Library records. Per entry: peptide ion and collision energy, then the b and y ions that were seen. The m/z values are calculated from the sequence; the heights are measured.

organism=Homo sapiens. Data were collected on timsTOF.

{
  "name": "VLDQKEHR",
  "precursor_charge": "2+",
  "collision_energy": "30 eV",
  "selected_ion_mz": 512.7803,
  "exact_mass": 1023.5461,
  "data": [[312.178, 88, "y2+"], [441.220, 74, "y3+"], [569.315, 56, "y4+"], [697.374, 44, "y5+"], [713.383, 53, "b6+"], [812.401, 100, "y6+"], [925.485, 42, "y7+"]]
}

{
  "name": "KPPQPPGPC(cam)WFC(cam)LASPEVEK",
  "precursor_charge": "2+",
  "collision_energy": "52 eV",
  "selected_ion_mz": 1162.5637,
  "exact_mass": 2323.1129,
  "data": [[375.224, 100, "y3+"], [601.319, 82, "y5+"], [645.372, 12, "b6+"], [688.351, 66, "y6+"], [759.388, 47, "y7+"], [1032.503, 84, "y9+"]]
}

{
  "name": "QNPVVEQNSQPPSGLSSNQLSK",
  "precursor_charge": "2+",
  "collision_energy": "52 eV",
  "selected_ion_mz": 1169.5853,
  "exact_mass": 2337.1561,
  "data": [[347.229, 86, "y3+"], [439.230, 55, "b4+"], [475.287, 83, "y4+"], [538.298, 46, "b5+"], [589.330, 47, "y5+"], [667.341, 46, "b6+"], [763.394, 29, "y7+"], [795.400, 67, "b7+"], [876.479, 59, "y8+"], [909.442, 55, "b8+"], [933.500, 89, "y9+"], [996.474, 38, "b9+"], [1117.585, 16, "y11+"], [1124.533, 100, "b10+"], [1214.638, 82, "y12+"]]
}

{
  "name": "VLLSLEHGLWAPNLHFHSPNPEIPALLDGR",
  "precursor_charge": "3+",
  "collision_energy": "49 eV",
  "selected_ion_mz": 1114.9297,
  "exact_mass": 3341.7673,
  "data": [[232.140, 56, "y2+"], [347.167, 83, "y3+"], [425.245, 49, "b8++"], [526.360, 40, "b5+"], [573.336, 55, "y5+"], [610.345, 82, "b11++"], [655.403, 70, "b6+"], [741.425, 67, "y7+"], [758.399, 58, "y14++"], [792.461, 53, "b7+"], [831.934, 33, "y15++"], [840.965, 71, "b15++"], [849.483, 67, "b8+"], [854.509, 48, "y8+"], [900.463, 55, "y16++"], [914.499, 76, "b16++"], [962.567, 21, "b9+"], [983.028, 41, "b17++"], [983.552, 52, "y9+"], [1026.544, 84, "b18++"], [1062.553, 100, "y19++"], [1080.605, 58, "y10+"], [1132.092, 48, "b20++"], [1148.646, 16, "b10+"], [1191.111, 42, "y21++"], [1219.683, 63, "b11+"], [1245.140, 33, "b22++"], [1276.164, 58, "y23++"], [1291.700, 40, "y12+"], [1301.682, 40, "b23++"], [1344.693, 52, "y24++"], [1378.733, 7, "y13+"], [1385.727, 71, "b25++"], [1509.273, 25, "y27++"], [1515.791, 39, "y14+"]]
}